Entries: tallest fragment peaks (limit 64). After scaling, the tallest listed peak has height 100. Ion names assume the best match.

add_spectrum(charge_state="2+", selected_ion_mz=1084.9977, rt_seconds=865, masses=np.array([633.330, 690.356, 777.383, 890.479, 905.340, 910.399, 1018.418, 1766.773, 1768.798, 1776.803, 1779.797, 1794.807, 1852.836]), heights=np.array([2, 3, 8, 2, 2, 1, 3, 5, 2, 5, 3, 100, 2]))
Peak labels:
890.479: y7
1794.807: b15
1776.803: b15-H2O
ID: [Acetyl]-M[Oxidation]DAVDATM[Oxidation]EKLRAQC[Carbamidomethyl]LSR, toss-up, 40%
Observed mass: 2167.981 Da

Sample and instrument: This sample is of Homo sapiens origin. Digestion of the proteins employed trypsin. MS/MS on timsTOF Pro, fragmentation by CID.